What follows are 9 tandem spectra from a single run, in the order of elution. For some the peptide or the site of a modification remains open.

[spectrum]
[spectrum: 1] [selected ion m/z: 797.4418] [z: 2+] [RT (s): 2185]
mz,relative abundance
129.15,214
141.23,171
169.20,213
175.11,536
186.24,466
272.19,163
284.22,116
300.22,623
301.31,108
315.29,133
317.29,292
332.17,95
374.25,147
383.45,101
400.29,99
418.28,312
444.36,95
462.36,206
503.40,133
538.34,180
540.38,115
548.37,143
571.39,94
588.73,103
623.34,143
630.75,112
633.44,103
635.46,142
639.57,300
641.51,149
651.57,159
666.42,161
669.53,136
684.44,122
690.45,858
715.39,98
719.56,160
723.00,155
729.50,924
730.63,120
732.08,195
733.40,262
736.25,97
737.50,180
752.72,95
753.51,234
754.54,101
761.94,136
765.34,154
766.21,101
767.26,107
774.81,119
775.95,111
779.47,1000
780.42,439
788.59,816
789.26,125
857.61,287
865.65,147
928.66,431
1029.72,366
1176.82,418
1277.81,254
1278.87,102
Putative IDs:
  MK(cam)TFTAKPETVKR 0.75
Fragment ions:
175.11 → y1
503.40 → y4
729.50 → y6
857.61 → y7
928.66 → y8
1029.72 → y9
1176.82 → y10
1277.81 → y11
639.57 → y11++
732.08 → y12++
317.29 → b2
418.28 → b3
666.42 → b5
737.50 → b6
865.65 → b7
300.22 → b2-NH3
400.29 → b3-H2O
548.37 → b4-NH3
788.59 → p-H2O++
730.63 → y6 isotope
1278.87 → y11 isotope

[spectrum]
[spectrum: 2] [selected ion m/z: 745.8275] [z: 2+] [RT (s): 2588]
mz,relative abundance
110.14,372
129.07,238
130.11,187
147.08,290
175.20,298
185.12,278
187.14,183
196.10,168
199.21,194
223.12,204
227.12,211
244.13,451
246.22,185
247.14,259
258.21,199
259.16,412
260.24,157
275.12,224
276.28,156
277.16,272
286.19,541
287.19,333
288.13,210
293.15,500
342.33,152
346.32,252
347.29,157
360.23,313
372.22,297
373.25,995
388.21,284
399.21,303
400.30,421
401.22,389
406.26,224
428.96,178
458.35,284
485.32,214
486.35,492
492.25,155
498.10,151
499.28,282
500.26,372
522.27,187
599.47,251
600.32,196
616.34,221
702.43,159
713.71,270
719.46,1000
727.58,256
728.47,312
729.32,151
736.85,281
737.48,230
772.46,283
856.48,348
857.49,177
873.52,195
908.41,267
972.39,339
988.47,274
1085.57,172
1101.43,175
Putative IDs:
  EM(diox)LLDAM(ox)EHPEK 0.85
Fragment ions:
147.08 → y1
373.25 → y3
972.39 → y8
1085.57 → y9
293.15 → b2
406.26 → b3
129.07 → y1-H2O
258.21 → y2-H2O
492.25 → y4-H2O
275.12 → b2-H2O
388.21 → b3-H2O
616.34 → b5-H2O
736.85 → p-H2O++
110.14 → H immonium

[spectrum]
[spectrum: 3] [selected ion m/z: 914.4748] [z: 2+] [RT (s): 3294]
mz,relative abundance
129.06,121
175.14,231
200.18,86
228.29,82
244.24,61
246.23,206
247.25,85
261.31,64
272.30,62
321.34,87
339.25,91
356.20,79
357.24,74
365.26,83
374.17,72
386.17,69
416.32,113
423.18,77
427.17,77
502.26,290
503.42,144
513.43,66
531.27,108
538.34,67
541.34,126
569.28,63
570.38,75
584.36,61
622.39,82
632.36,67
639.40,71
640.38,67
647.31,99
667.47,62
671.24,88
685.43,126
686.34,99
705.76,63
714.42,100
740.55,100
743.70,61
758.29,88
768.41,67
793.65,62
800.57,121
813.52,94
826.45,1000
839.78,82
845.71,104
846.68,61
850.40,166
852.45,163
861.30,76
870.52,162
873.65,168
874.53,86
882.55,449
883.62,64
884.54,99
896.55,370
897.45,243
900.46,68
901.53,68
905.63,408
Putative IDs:
  KPLQM(ox)ALESQPNLDAR via the M+1 peak 0.60
Fragment ions:
175.14 → y1
246.23 → y2
813.52 → y7
900.46 → y8
339.25 → b3
228.29 → y2-H2O
570.38 → y5-H2O
321.34 → b3-H2O
685.43 → y6 or b6

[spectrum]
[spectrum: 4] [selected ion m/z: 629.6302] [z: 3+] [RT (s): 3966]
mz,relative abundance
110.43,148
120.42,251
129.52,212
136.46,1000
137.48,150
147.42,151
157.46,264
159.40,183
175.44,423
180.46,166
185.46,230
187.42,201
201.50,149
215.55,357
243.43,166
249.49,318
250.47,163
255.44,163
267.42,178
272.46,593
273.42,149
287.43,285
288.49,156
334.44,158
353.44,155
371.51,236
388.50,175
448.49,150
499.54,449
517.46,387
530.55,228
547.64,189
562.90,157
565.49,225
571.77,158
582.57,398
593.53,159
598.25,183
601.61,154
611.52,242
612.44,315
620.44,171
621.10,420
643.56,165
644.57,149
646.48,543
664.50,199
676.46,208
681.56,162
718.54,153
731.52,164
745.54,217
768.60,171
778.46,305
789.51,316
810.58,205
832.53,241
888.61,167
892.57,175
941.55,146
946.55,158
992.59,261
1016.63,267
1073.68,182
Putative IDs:
  (ac)-LMTEFNYNSVM(ox)QVPR 0.85
Fragment ions:
175.44 → y1
272.46 → y2
371.51 → y3
499.54 → y4
646.48 → y5
745.54 → y6
832.53 → y7
946.55 → y8
287.43 → b2
388.50 → b3
517.46 → b4
664.50 → b5
778.46 → b6
941.55 → b7
255.44 → y2-NH3
353.44 → y3-H2O
612.44 → y10++ or b10-H2O++
120.42 → F immonium
136.46 → Y immonium

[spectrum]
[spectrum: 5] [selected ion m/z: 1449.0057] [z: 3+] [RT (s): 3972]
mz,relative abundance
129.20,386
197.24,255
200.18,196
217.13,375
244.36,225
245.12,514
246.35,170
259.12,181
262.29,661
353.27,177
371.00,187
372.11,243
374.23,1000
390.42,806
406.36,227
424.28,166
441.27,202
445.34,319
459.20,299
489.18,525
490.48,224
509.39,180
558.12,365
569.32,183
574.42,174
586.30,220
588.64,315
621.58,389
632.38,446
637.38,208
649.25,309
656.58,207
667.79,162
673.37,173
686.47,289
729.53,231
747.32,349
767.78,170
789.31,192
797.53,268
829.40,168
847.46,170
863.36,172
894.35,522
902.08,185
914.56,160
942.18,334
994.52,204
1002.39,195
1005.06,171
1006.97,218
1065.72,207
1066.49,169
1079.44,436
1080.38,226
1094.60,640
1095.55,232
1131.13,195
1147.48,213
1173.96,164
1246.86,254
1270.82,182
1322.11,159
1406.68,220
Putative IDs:
  LMEIAQQQHAQQQAGSADASANNAKDDDVVDAEFEEVKDK via the M+1 peak 0.85
Fragment ions:
262.29 → y2
390.42 → y3
489.18 → y4
747.32 → y6
894.35 → y7
1094.60 → y9
1065.72 → y30+++
245.12 → b2
374.23 → b3
558.12 → b5
686.47 → b6
1079.44 → b9
1406.68 → b12
767.78 → b13++
129.20 → y1-H2O
372.11 → y3-H2O
1131.13 → b22-H2O++
217.13 → a2
459.20 → a4
1080.38 → b9 isotope
1095.55 → y9 isotope

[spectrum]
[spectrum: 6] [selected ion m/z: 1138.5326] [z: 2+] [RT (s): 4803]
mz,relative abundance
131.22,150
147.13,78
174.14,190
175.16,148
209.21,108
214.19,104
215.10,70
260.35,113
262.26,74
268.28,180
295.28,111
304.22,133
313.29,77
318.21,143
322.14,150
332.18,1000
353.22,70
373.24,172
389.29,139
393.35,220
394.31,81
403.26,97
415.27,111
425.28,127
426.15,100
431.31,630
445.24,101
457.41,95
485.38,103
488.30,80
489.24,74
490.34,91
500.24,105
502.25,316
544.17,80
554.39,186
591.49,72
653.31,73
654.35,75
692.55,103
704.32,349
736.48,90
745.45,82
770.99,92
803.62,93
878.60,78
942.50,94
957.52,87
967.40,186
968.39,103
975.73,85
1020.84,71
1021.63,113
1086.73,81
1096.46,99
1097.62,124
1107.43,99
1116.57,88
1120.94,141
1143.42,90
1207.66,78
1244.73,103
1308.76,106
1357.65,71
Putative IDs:
  LW(diox)VASTDYTGEM(ox)AVSDEILK 0.85
Fragment ions:
147.13 → y1
260.35 → y2
373.24 → y3
704.32 → y6
803.62 → y7
1021.63 → y9
1207.66 → y11
1308.76 → y12
736.48 → y13++
332.18 → b2
431.31 → b3
304.22 → a2
403.26 → a3
502.25 → y4 or b4

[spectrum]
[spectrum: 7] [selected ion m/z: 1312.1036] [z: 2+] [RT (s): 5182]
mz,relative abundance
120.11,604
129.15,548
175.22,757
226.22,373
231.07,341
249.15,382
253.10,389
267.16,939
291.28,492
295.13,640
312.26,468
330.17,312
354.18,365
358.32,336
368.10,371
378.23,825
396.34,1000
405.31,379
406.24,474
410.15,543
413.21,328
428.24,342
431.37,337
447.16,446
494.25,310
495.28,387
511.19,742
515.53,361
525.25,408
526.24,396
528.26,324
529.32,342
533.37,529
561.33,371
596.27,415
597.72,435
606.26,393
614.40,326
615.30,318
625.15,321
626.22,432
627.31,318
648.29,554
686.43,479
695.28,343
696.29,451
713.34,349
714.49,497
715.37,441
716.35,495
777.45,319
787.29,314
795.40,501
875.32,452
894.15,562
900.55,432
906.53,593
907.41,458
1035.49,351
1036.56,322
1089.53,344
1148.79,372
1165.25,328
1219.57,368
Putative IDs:
  FFTFM(ox)DIEEINALEEEDKNSGK via the M+1 peak 0.95
Fragment ions:
291.28 → y3
405.31 → y4
533.37 → y5
648.29 → y6
777.45 → y7
906.53 → y8
1035.49 → y9
1148.79 → y10
1219.57 → y11
295.13 → b2
396.34 → b3
129.15 → y1-H2O
378.23 → b3-H2O
267.16 → a2

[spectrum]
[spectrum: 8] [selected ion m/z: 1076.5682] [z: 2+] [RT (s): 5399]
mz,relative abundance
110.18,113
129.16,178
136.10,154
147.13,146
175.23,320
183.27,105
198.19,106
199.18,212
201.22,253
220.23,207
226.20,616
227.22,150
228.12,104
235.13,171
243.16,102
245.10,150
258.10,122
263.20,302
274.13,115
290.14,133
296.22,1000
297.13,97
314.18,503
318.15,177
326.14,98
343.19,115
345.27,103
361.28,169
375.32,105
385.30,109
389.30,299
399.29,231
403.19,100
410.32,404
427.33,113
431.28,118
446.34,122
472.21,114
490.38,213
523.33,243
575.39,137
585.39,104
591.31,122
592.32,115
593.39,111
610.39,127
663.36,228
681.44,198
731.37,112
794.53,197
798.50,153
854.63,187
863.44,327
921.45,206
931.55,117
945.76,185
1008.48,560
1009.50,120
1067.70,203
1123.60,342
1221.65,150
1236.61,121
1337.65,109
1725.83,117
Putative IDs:
  (+26)-VHFISALHGSGVGNLFESVR 0.90
Fragment ions:
175.23 → y1
274.13 → y2
361.28 → y3
490.38 → y4
921.45 → y8
1221.65 → y12
945.76 → y18++
263.20 → b2
410.32 → b3
523.33 → b4
610.39 → b5
681.44 → b6
794.53 → b7
931.55 → b8
343.19 → y3-H2O
245.10 → b2-H2O
663.36 → b6-H2O
235.13 → a2
1067.70 → p-H2O++
110.18 → H immonium

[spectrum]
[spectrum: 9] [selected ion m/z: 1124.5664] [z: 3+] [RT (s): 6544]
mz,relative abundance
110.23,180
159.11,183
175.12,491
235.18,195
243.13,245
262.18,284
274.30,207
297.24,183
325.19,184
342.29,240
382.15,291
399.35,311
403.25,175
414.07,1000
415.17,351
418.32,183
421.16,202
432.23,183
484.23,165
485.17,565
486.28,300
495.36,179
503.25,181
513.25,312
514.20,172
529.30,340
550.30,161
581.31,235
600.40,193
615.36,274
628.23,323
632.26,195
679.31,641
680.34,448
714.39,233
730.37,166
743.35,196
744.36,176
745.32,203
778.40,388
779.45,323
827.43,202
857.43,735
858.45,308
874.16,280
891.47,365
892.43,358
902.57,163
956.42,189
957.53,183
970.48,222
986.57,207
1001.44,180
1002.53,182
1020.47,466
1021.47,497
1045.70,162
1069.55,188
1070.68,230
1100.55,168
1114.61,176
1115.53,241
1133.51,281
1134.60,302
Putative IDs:
  QNVGM(ox)VFQQYNLWPHLTVVQNLIEAPC(cam)R via the M+1 peak 0.98
Fragment ions:
175.12 → y1
432.23 → y3
503.25 → y4
632.26 → y5
745.32 → y6
1100.55 → y9
600.40 → y10++
874.16 → y15++
243.13 → b2
342.29 → b3
399.35 → b4
986.57 → b16++
414.07 → y3-H2O
485.17 → y4-H2O
615.36 → y5-NH3
325.19 → b3-NH3
382.15 → b4-NH3
628.23 → b6-NH3
110.23 → H immonium
159.11 → W immonium
415.17 → y3-H2O isotope

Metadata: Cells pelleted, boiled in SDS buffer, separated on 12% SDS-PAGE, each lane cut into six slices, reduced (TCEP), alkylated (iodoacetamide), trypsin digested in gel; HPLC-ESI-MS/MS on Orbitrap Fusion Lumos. Recorded for this sample: organism: Salmonella enterica serovar Typhimurium; material: cells; medium: M9CA medium with glucose. The enzyme used for digestion was trypsin. Data acquired on Orbitrap Fusion Lumos. Fragments were measured at unit resolution, so match them within 0.5 m/z.